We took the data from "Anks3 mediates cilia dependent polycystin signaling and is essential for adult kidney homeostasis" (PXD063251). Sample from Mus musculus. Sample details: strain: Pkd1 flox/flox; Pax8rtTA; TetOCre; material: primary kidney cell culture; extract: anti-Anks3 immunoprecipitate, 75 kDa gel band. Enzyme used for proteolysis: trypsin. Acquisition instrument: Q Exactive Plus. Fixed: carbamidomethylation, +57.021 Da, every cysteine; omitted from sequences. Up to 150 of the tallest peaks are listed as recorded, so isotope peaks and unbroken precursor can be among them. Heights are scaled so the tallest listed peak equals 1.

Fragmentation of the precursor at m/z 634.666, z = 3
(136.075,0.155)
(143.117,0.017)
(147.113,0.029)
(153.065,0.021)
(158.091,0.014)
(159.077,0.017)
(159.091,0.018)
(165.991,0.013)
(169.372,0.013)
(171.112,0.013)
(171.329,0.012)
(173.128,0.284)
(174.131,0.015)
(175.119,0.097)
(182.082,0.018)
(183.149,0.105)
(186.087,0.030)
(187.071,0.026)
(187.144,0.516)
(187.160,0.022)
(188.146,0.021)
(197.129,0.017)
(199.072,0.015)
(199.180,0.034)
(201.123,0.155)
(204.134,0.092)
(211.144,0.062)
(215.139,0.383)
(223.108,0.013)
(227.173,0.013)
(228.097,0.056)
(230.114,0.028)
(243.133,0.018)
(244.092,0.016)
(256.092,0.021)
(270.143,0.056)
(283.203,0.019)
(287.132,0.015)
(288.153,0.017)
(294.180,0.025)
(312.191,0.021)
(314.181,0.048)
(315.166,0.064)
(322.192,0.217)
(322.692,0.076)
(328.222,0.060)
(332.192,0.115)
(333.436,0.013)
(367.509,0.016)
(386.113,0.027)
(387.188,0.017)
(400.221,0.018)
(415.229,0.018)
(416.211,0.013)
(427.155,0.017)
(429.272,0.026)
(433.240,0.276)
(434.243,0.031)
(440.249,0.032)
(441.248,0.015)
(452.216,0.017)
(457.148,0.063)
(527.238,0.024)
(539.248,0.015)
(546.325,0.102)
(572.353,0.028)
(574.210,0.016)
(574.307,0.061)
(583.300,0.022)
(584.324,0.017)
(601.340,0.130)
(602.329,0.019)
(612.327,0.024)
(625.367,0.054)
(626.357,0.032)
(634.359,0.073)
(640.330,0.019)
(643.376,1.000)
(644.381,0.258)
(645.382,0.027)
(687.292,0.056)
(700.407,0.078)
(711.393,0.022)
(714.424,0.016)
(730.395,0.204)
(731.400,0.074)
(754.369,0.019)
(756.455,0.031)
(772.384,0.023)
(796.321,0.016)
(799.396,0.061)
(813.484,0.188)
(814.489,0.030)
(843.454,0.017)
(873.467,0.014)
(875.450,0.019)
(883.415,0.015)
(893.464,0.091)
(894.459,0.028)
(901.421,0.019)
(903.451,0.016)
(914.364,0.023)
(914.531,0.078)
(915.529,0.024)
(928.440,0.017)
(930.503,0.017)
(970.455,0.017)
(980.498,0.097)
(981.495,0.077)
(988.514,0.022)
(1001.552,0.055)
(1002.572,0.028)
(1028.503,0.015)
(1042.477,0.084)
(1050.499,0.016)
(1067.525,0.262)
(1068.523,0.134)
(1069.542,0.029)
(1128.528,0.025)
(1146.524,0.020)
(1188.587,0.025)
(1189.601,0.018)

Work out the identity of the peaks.
147.11 [y1 +K]; 204.13 [y2 +G]; 332.19 [y3 +Q]; 433.24 [y4 +T]; 546.33 [y5 +L]; 643.38 [y6 +P]; 322.19 [y6^2]; 756.46 [y7 +L]; 813.48 [y8 +G]; 914.53 [y9 +T]; 1001.55 [y10 +S]; 215.14 [b2 +TL]; 328.22 [b3 +L]; 429.27 [b4 +T]; 772.38 [b9]; 901.42 [b10 +E]; 1146.52 [b13 +STG]; 314.18 [y3-H2O]; 315.17 [y3-NH3]; 415.23 [y4-H2O]; 416.21 [y4-NH3]; 625.37 [y6-H2O]; 626.36 [y6-NH3]; 197.13 [b2-H2O]; 583.30 [b6-H2O]; 640.33 [b7-H2O]; 754.37 [b9-H2O]; 883.42 [b10-H2O]; 970.46 [b11-H2O]; 1128.53 [b13-H2O]; 187.14 [a2]; 143.12 [internal GL-CO]; 158.09 [internal QG-CO]; 159.08 [internal TG]; 171.11 [internal GL]; 183.15 [internal LP-CO]; 186.09 [internal QG]; 187.07 [internal GE]; 199.18 [internal LL-CO]; 211.14 [internal LP]; 227.17 [internal LL]; 230.11 [internal TQ]; 244.09 [internal GGE]; 287.13 [internal TQG]; 294.18 [internal PLT-H2O]; 312.19 [internal PLT]; 387.19 [internal LTGD]; 400.22 [internal LTQG]; 440.25 [internal PLTQ]; 188.15 [a2 M+1]; 322.69 [y6^2 M+1]; 434.24 [y4 M+1]; 441.25 [internal PLTQ M+1]; 644.38 [y6 M+1]; 645.38 [y6 M+2]; 814.49 [y8 M+1]; 915.53 [y9 M+1]

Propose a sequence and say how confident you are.
TLLTGDGGGESTGLPLTQGK (very high, 99%)

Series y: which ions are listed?
y1, y2, y3, y4, y5, y6, y7, y8, y9 and y10.

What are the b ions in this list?
b2, b3, b4, b9, b10 and b13.